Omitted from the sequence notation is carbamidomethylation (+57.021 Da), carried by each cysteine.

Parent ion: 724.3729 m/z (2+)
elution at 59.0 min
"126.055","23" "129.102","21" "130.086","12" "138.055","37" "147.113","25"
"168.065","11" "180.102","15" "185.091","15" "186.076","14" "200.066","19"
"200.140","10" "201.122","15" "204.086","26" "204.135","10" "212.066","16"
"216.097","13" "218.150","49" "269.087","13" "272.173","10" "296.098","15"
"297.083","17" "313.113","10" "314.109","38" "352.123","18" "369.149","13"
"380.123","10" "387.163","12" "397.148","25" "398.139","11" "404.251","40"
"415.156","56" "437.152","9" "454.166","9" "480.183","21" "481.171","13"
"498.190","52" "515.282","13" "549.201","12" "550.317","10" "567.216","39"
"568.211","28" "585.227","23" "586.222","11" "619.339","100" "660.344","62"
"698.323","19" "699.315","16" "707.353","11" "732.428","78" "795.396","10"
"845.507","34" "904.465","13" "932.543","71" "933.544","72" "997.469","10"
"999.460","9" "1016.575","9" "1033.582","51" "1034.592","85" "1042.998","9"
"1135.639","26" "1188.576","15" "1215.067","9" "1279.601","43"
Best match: [Formyl]-GNNTTSLLSQSVAK, 85%
Mods: formylation on the N-terminus
Precursor mass error: -0.1 ppm
Explained intensity: 53%
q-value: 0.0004
Observed mass: 1446.731 Da
Peaks accounted for:
y1-H2O+	129.102
y1-NH3+	130.086
y1+	147.113
b2+	200.066
y2-H2O+	200.140
y2-NH3+	201.122
int(NT)	216.097
y2+	218.150
b3-H2O+	296.098
b3-NH3+	297.083
b3+	314.109
a4+	387.163
b4-H2O+	397.148
y4+	404.251
b4+	415.156
b5-H2O+	498.190
y5-NH3+	515.282
b6-H2O+	585.227
y6+	619.339
y7+	732.428
y8+	845.507
y9+	932.543
y9+ iso1	933.544
y10+	1033.582

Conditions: The sample was prepared from Mus musculus. Recorded for this sample: strain: CD-1 IGS. Enzymatic digestion was performed using trypsin. Run on Orbitrap Fusion.